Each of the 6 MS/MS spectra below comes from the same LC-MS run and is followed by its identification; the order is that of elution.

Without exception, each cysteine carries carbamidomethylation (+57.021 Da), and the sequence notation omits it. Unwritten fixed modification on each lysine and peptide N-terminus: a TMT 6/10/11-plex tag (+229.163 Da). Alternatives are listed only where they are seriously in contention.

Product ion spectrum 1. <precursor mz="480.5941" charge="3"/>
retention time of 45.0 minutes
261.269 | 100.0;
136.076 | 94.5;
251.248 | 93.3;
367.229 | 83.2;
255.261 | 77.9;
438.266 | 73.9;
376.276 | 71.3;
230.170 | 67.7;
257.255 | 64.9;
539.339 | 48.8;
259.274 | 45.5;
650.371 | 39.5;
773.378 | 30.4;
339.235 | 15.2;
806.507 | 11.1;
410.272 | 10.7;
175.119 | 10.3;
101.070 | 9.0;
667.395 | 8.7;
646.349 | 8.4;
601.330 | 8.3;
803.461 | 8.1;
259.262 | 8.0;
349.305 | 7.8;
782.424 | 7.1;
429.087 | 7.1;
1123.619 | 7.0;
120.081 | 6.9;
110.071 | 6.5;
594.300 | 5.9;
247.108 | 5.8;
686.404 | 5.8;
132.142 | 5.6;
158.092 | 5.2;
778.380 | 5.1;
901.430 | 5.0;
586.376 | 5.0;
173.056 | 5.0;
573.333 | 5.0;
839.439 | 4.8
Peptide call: HAYGDQYK, firm
Modified residues: only the fixed ones; Precursor mass error: -0.4 ppm; Matched intensity: 55%; From protein: isocitrate dehydrogenase (NADP(+)) (MGAL_10B082744, A0A8B6C864)
Fragment matches:
- 136.076: imm(Y)
- 367.229: b1
- 438.266: b2
- 376.276: y1
- 230.170: cleaved tag
- 539.339: y2
- 650.371: y3-NH3
- 773.378: b5
- 339.235: a1
- 410.272: a2
- 101.070: imm(Q)
- 667.395: y3
- 601.330: b3
- 782.424: y4
- 110.071: imm(H)
- 901.430: b6
- 173.056: GD internal
- 573.333: a3
- 839.439: y5

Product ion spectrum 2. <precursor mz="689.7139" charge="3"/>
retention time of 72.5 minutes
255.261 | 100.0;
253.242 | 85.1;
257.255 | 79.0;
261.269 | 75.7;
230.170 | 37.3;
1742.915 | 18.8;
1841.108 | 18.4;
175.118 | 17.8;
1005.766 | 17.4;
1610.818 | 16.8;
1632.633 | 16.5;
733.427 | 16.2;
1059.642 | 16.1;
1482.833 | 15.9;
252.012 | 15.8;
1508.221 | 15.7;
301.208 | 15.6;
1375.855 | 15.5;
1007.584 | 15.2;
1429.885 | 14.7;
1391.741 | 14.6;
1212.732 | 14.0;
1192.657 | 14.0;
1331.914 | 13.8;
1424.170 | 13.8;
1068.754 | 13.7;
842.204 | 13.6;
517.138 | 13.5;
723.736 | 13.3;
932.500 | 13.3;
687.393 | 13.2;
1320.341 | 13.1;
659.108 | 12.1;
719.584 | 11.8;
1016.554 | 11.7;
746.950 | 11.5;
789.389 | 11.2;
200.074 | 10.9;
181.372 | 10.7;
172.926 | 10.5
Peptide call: AIESGTSGQSAVMSKR, good
Modified residues: only the fixed ones; Precursor mass error: +0.1 ppm; Matched intensity: 16%; From protein: NADH dehydrogenase [ubiquinone] 1 alpha subcomplex subunit 7 (MGAL_10B045738, A0A8B6BVV8)
Fragment matches:
- 230.170: cleaved tag
- 175.118: y1
- 733.427: y4-NH3
- 301.208: b1
- 1007.584: y7
- 1192.657: y9
- 932.500: b8
- 687.393: b5

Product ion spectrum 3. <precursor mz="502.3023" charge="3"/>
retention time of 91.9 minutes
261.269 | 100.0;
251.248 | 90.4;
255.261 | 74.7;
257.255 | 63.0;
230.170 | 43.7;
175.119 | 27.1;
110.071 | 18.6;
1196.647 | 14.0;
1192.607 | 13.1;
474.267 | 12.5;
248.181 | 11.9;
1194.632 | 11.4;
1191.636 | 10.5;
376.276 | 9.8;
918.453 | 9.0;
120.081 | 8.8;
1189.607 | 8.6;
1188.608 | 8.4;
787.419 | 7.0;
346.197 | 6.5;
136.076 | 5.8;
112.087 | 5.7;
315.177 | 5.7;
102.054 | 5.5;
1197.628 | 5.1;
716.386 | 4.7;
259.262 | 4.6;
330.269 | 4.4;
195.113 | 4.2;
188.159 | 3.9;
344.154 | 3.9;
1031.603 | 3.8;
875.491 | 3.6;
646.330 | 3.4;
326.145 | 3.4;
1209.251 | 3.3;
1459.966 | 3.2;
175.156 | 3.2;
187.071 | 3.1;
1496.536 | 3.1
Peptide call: KMALELGER, good
Modified residues: only the fixed ones; Precursor mass error: +0.1 ppm; Matched intensity: 12%; From protein: Elongation factor Tu, mitochondrial (MGAL_10B052720, A0A8B6EGY0)
Fragment matches:
- 175.119: y1
- 474.267: y4
- 918.453: y8
- 787.419: y7
- 112.087: imm(R-NH3)
- 102.054: imm(E)
- 716.386: y6
- 344.154: y3-NH3
- 1031.603: b5

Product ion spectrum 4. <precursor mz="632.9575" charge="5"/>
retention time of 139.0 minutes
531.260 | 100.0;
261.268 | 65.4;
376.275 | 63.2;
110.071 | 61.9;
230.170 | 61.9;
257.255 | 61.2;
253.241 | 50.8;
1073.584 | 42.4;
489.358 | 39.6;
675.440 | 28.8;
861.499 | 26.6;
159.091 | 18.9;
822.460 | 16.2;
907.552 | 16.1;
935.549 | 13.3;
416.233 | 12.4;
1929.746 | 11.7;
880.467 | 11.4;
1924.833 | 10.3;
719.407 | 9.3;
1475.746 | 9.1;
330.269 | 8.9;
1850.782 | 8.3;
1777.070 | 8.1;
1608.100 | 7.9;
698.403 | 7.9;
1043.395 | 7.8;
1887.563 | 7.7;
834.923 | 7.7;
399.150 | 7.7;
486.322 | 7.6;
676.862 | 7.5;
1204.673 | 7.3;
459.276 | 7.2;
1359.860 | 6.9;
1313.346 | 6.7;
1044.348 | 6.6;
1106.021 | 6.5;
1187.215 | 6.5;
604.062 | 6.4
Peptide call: ADDPLRPLMNIHQKPDGEWIK, good
Modified residues: only the fixed ones; Precursor mass error: +1.3 ppm; Matched intensity: 57%; From protein: Protein kinase domain-containing protein (MGAL_10B041998, A0A8B6DPF9)
Fragment matches:
- 531.260: b3
- 376.275: y1
- 110.071: imm(H)
- 230.170: cleaved tag
- 1073.584: y7
- 489.358: y2
- 675.440: y3
- 861.499: y5
- 159.091: imm(W)
- 416.233: b2
- 880.467: b6-NH3
- 698.403: QKPD internal
- 399.150: PDGE internal
- 486.322: QK internal
- 676.862: b10++

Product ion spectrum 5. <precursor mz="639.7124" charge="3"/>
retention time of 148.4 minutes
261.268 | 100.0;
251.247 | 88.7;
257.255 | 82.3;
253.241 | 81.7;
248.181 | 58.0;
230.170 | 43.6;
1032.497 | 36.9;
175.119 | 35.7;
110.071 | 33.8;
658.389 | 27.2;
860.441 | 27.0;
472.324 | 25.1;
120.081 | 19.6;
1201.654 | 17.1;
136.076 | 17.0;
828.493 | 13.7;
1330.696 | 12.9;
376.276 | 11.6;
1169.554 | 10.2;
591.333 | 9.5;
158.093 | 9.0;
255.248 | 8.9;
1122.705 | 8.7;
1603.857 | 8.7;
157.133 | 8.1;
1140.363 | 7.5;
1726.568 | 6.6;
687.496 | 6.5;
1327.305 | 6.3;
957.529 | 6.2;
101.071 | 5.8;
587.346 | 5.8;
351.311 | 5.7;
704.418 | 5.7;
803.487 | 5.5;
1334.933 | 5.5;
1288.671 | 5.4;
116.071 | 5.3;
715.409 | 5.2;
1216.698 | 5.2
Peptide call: KEMLELQDLALR, good
Modified residues: only the fixed ones; Precursor mass error: -0.9 ppm; Matched intensity: 20%
Fragment matches:
- 230.170: cleaved tag
- 175.119: y1
- 472.324: y4
- 1201.654: y10
- 828.493: y7
- 1330.696: y11
- 158.093: y1-NH3
- 957.529: y8
- 101.071: imm(Q)
- 587.346: y5
- 715.409: y6

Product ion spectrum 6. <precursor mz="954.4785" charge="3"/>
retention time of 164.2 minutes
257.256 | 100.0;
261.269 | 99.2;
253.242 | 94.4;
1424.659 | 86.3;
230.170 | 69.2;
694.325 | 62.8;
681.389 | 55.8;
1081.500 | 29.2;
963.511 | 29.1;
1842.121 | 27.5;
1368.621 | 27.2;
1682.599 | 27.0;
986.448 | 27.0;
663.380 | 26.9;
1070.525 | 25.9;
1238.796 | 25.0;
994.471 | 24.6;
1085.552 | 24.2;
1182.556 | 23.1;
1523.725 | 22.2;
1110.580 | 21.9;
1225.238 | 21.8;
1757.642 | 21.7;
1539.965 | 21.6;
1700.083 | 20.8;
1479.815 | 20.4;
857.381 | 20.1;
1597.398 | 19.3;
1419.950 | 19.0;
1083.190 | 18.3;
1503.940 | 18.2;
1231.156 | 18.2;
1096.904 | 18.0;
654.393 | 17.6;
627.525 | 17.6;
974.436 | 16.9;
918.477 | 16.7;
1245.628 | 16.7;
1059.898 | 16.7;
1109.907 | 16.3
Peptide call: LHGGSPANFLDVGGGATSNQVMEAFR, good
Modified residues: only the fixed ones; Precursor mass error: +0.3 ppm; Matched intensity: 30%; From protein: Succinate--CoA ligase [ADP-forming] subunit beta, mitochondrial (MGAL_10B061959, A0A8B6DSZ3)
Fragment matches:
- 1424.659: y14
- 230.170: cleaved tag
- 681.389: b5
- 1081.500: y9
- 963.511: b8
- 663.380: b5-H2O
- 994.471: y8
- 1182.556: y10
- 1523.725: y15
- 1110.580: b9

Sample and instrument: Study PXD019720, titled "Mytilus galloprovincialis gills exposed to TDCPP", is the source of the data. The sample comes from Mytilus galloprovincialis. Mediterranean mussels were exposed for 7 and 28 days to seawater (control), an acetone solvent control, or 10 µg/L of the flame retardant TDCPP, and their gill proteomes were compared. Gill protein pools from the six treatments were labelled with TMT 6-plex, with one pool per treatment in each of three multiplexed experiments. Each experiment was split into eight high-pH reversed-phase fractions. Conditions of this sample: run type: fraction series; material: gills; mixed conditions: control, solvent control (acetone) and TDCPP 10 µg/L at 7 and 28 days; extract: high pH reversed-phase peptide fraction; fraction: fraction 6. Digest: trypsin. Instrument: LTQ Orbitrap Elite.